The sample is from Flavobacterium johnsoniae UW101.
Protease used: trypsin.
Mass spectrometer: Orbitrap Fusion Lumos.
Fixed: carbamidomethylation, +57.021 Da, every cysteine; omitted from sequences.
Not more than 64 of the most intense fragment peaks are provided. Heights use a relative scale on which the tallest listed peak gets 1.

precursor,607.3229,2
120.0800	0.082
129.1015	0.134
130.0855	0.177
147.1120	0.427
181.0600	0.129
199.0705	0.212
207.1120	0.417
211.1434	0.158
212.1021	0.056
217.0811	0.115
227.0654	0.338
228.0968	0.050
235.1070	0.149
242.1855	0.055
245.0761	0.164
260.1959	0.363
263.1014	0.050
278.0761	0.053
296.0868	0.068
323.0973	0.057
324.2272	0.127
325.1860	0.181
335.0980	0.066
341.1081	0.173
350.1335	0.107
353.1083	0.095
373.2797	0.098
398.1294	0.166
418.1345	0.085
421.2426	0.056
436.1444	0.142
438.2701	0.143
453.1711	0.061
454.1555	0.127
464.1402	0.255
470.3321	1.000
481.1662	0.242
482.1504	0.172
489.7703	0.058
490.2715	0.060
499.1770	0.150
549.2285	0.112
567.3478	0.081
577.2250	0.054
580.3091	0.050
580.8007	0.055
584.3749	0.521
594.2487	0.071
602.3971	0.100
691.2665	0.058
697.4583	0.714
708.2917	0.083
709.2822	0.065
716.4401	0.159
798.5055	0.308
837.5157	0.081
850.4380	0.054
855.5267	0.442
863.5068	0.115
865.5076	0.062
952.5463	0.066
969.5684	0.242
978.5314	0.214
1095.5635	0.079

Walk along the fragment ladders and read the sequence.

The precursor appears at m/z 607.3229 with charge 2+; its neutral mass is 1212.631 Da.

From a start of water plus a proton (19.018), the y ions read from the C-terminal end:
y1 147.1120: +128.0942 = K
y2 260.1959: +113.0839 = L/I
y3 373.2797: +113.0838 = L/I
y4 470.3321: +97.0524 = P
y5 584.3749: +114.0428 = N
y6 697.4583: +113.0834 = L/I
y7 798.5055: +101.0472 = T
y8 855.5267: +57.0212 = G
y9 969.5684: +114.0417 = N
Difference between MH+ and the last y ion: 244.07 = possibly D + E, or M(+15.99) + P (order not shown)

These singly charged ions give only part of the sequence: [244.07]NGTLNPLLK. Read L as L or I.

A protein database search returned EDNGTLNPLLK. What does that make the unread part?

ED weighs 244.070, for the gap of 244.07.
Calculated mass 1212.635 Da; observed 1212.631 Da.

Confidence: almost certain
Interpreted peaks: y1 +K (147.11), y2 +L (260.20), y3 +L (373.28), y4 +P (470.33), y5 +N (584.37), y6 +L (697.46), y7 +T (798.51), y8 +G (855.53), y9 +N (969.57), b2 +ED (245.08), y1-H2O (129.10), y1-NH3 (130.09), y2-H2O (242.19), y5-NH3 (567.35), y8-H2O (837.52), y9-NH3 (952.55), b2-H2O (227.07), b3-H2O (341.11), b4-H2O (398.13), b5-H2O (499.18), a2 (217.08), int PL (211.14), int NP (212.10), int PLL (324.23), int LNP (325.19), int LNPL (438.27)
Probable co-eluting peptide: SFDFNSVLRK [z=2] - b2 (235.11), b3 (350.13), y5 (602.40), y6 (716.44), y7 (863.51), y8 (978.53)